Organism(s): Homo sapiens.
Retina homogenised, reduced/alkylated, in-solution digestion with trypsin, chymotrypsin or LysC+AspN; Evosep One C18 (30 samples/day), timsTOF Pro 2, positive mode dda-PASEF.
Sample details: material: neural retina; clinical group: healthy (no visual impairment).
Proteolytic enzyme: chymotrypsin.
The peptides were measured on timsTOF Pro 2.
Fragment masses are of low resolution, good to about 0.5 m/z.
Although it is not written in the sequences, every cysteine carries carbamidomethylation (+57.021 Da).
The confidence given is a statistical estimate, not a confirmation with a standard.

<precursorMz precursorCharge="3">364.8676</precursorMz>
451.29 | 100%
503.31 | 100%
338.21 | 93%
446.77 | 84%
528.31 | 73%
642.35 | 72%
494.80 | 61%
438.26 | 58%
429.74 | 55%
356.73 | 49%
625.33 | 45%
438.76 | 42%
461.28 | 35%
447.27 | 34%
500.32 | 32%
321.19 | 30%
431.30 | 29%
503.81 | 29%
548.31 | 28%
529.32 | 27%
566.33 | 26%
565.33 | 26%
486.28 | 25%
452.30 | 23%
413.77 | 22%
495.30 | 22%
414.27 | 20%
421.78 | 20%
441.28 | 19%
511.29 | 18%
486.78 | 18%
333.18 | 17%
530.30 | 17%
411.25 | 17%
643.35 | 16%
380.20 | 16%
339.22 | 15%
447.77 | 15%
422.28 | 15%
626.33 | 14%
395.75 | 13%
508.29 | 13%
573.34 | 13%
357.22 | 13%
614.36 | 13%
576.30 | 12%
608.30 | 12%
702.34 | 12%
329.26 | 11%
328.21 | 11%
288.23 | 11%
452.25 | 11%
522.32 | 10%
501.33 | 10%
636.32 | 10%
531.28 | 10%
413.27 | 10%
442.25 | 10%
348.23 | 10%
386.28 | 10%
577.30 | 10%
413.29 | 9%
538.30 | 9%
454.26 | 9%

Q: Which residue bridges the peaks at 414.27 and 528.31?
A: The step is 114.04; asparagine (N) has residue mass 114.04 and matches it.

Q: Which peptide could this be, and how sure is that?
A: SIRGNNIRY
Confidence: 99%

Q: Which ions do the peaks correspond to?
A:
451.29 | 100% y3
503.31 | 100% y8 2+
338.21 | 93% y2
446.77 | 84% y7 2+
528.31 | 73% b5
642.35 | 72% b6
494.80 | 61% unassigned
438.26 | 58% unassigned
429.74 | 55% unassigned
356.73 | 49% unassigned
625.33 | 45% unassigned
438.76 | 42% unassigned
461.28 | 35% unassigned
447.27 | 34% unassigned
500.32 | 32% unassigned
321.19 | 30% unassigned
431.30 | 29% unassigned
503.81 | 29% unassigned
548.31 | 28% unassigned
529.32 | 27% b5 M+1
566.33 | 26% unassigned
565.33 | 26% y4
486.28 | 25% unassigned
452.30 | 23% unassigned
413.77 | 22% unassigned
495.30 | 22% unassigned
414.27 | 20% b4
421.78 | 20% unassigned
441.28 | 19% unassigned
511.29 | 18% unassigned
486.78 | 18% unassigned
333.18 | 17% unassigned
530.30 | 17% unassigned
411.25 | 17% unassigned
643.35 | 16% b6 M+1
380.20 | 16% unassigned
339.22 | 15% unassigned
447.77 | 15% unassigned
422.28 | 15% unassigned
626.33 | 14% unassigned
395.75 | 13% unassigned
508.29 | 13% unassigned
573.34 | 13% unassigned
357.22 | 13% b3
614.36 | 13% unassigned
576.30 | 12% unassigned
608.30 | 12% unassigned
702.34 | 12% unassigned
329.26 | 11% a3
328.21 | 11% unassigned
288.23 | 11% unassigned
452.25 | 11% y3 M+1
522.32 | 10% unassigned
501.33 | 10% unassigned
636.32 | 10% unassigned
531.28 | 10% unassigned
413.27 | 10% unassigned
442.25 | 10% unassigned
348.23 | 10% unassigned
386.28 | 10% unassigned
577.30 | 10% unassigned
413.29 | 9% unassigned
538.30 | 9% unassigned
454.26 | 9% unassigned

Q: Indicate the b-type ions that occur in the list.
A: b3, b4, b5 and b6.

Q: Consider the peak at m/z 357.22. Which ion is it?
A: You are looking at b3 at m/z 357.22, which corresponds to the first 3 residues (SIR), charge 1+.

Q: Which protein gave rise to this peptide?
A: Small nuclear ribonucleoprotein Sm D1 (SNRPD1, P62314), residues 59 to 67.